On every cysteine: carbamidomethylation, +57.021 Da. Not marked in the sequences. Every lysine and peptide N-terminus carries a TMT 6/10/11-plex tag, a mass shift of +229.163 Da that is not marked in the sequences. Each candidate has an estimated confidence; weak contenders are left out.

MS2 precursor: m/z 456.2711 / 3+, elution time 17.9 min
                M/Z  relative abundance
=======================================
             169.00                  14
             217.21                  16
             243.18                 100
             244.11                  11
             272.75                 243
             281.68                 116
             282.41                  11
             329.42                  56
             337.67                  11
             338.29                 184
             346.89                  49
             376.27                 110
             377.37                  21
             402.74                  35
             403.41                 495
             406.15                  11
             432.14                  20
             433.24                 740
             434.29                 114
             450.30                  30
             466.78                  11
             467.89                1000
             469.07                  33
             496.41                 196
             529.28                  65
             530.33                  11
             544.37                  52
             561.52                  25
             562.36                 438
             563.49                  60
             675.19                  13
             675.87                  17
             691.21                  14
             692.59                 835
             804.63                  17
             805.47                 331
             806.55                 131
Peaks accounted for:
376.27: y1+ +K
433.24: y2+ +G
562.36: y3+ +E
281.68: y3++
338.29: y4++ +L
529.28: b3+ +ADL
346.89: b4++ +Y
805.47: b5+ +L
403.41: b5++
467.89: b6++ +E
496.41: b7++ +G
544.37: y3-H2O+
329.42: y4-H2O++
450.30: p-H2O+++
377.37: y1+ 13C
434.29: y2+ 13C
530.33: b3+ 13C
563.49: y3+ 13C
806.55: b5+ 13C
Proposed peptide: ADLYLEGK
Certainty: moderate
Not ruled out: YAVEIEGK, very low
The fragments do not clearly separate these candidates.

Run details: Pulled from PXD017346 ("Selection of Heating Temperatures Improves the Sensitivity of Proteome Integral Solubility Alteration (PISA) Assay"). The sample was obtained from Homo sapiens. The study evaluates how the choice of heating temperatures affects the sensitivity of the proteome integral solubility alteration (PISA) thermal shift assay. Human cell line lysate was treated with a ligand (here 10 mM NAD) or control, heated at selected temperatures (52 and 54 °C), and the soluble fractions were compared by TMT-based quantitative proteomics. Lysates reduced (TCEP), alkylated (iodoacetamide), SP3 on-bead Lys-C/trypsin digestion, TMT labelling, pooling, high-pH reversed-phase fractionation into 24 fractions; LC-MS/MS with FAIMS on Orbitrap Fusion. Experimental condition: material: cell line lysate. Enzyme used for proteolysis: trypsin. Instrument: Orbitrap Fusion (fragmentation by CID). Low-resolution MS/MS; allow 0.5 m/z on fragment masses.